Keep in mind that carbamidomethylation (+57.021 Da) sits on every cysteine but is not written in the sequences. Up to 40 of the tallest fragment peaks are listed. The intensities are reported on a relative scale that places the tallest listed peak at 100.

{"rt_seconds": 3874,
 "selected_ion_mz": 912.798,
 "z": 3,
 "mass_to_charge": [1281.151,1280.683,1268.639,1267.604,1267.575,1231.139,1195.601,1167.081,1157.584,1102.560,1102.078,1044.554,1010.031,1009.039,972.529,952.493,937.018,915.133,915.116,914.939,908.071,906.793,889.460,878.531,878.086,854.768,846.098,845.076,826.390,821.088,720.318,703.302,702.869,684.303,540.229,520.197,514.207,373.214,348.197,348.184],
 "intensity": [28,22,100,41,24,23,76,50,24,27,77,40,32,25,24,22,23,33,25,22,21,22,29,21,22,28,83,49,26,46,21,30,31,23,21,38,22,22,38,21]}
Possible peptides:
  SIFGEDALANVSIEKPIHQGPDAAVTG - 0.90
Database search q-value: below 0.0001
Protein: Coatomer subunit beta (COPB1, P53618)
Residues: 899-925
Taxon: Homo sapiens
Measured neutral mass: 2735.372 Da
Cleavage: one end was not made by the enzyme
Residues the ladder does not order: S1-I2, G4-E5, A9-P21, D22-A23, V25-G27
Matched peaks:
m/z 1268.639: y25++
m/z 846.098: y25+++
m/z 1102.078: y22++
m/z 1195.601: b23++
m/z 1044.554: y21++
m/z 348.197: b3
m/z 1102.560: b21++
m/z 1009.039: y20++
m/z 1157.584: y23-H2O++
m/z 1231.139: b24++
m/z 906.793: precursor-H2O+++
m/z 952.493: y19++
m/z 720.318: b7

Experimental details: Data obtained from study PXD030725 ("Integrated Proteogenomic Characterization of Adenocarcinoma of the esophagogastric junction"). The sample was taken from Homo sapiens. Conditions of this sample: material: esophagogastric junction tissue. Proteolytic enzyme: trypsin. Acquisition was done on autoflex.